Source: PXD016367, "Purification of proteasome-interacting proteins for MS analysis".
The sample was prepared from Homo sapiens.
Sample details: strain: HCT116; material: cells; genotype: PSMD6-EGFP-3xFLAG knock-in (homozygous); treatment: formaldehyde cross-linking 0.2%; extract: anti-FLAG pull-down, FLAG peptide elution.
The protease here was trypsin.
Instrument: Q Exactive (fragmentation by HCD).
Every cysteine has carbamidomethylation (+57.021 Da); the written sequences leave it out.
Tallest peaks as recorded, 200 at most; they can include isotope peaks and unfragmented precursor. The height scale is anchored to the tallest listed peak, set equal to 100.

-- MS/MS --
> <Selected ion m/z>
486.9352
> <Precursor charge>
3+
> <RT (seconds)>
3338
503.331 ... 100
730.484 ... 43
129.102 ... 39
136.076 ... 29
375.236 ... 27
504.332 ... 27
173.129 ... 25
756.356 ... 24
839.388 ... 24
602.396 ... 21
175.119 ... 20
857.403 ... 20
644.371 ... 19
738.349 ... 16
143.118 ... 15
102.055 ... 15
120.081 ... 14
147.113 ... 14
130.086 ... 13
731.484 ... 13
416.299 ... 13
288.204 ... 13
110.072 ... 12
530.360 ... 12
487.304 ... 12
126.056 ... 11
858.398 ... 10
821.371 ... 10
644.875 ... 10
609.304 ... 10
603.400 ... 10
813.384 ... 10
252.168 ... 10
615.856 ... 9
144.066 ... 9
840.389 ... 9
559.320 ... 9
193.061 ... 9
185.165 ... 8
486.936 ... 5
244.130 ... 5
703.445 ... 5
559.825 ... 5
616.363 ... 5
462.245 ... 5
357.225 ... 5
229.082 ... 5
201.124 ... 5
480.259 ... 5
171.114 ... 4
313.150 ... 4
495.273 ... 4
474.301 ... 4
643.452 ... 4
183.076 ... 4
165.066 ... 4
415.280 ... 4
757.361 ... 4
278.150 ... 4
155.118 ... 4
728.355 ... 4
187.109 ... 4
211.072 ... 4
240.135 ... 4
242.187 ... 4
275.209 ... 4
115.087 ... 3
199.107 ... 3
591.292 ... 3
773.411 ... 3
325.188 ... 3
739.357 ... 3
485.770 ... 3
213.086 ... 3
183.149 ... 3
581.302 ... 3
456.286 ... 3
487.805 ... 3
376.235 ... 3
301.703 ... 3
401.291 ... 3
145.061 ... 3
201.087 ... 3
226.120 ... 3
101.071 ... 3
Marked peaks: 102.06 imm(E), 129.10 y1-H2O, 130.09 y1-NH3, 143.12 int GI-CO, 144.07 a1, 147.11 y1, 171.11 int GI, 173.13 int TV-CO, 187.11 int VS, 201.09 a2, 201.12 int TV, 211.07 b2-H2O, 229.08 b2, 252.17 y4(2+), 301.70 y5(2+), 357.23 int SLR, 416.30 y3, 480.26 b4-H2O, 486.94 parent(3+), 503.33 y4, 504.33 y4 isotope, 559.32 y9(2+), 559.83 y9(2+) isotope, 602.40 y5, 603.40 y5 isotope, 609.30 b5-H2O, 615.86 y10(2+), 616.36 y10(2+) isotope, 644.37 y11(2+), 644.88 y11(2+) isotope, 703.45 y6, 728.36 a6, 738.35 b6-H2O, 739.36 b6-H2O isotope, 756.36 b6, 757.36 b6 isotope, 839.39 b7-H2O, 840.39 b7-H2O isotope, 857.40 b7
Top hit: (ac)-EGIREETVSLRK
Confidence: 90%
Elemental formula: C61H107N19O22; Monoisotopic mass: 1457.7838 Da; Error: -0.0 ppm; Share of listed intensity explained: 59%; Cleavages seen: 8 of 11; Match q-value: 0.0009; Protein match: Proteasome subunit beta type-1 (PSMB1, P20618); Residues the ladder does not order: R4-E6, L10-R11